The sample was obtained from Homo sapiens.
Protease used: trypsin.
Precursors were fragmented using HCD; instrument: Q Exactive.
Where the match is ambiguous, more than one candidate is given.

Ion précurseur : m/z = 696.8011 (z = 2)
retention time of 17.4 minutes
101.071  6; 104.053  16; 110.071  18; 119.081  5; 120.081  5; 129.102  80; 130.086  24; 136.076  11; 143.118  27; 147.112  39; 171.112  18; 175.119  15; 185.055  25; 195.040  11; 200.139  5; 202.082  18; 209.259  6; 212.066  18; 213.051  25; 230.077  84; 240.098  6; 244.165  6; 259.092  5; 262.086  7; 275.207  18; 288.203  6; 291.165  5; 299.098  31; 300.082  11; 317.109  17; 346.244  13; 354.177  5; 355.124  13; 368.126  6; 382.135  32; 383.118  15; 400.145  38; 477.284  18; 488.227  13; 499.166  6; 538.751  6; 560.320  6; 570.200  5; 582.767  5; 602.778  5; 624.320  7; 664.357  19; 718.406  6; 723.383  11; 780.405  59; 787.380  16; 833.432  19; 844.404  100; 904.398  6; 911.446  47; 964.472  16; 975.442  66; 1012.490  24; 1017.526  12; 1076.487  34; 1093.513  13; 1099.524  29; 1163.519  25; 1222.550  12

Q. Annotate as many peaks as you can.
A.
m/z 147.112: y1 +K
m/z 275.207: y2 +K
m/z 346.244: y3 +A
m/z 477.284: y4 +M
m/z 624.320: y5 +M[Oxidation]
m/z 787.380: y6 +Y
m/z 844.404: y7 +G
m/z 975.442: y8 +M
m/z 488.227: y8^2
m/z 1076.487: y9 +T
m/z 538.751: y9^2
m/z 1163.519: y10 +S
m/z 230.077: b2 +DN
m/z 317.109: b3 +S
m/z 129.102: y1-H2O
m/z 130.086: y1-NH3
m/z 560.320: y5-CH4SO
m/z 723.383: y6-CH4SO
m/z 780.405: y7-CH4SO
m/z 911.446: y8-CH4SO
m/z 1012.490: y9-CH4SO
m/z 1099.524: y10-CH4SO
m/z 212.066: b2-H2O
m/z 213.051: b2-NH3
m/z 299.098: b3-H2O
m/z 300.082: b3-NH3
m/z 400.145: b4-H2O
m/z 202.082: a2
m/z 200.139: int. AK
m/z 368.126: int. GYM[Oxidation]
m/z 499.166: int. MGYM[Oxidation]
m/z 104.053: M immonium
m/z 136.076: Y immonium

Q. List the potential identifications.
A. DNSTMGYM[Oxidation]MAKK
Reliability: 95%

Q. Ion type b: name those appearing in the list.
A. b2 and b3.

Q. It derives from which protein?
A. Heat shock protein HSP 90-beta (HSP90AB1, P08238), residues 613 to 624 (shared; other genes: 1).

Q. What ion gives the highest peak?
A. At m/z 844.404 the ion is y7, which denotes the last 7 residues (GYMMAKK), charge 1+.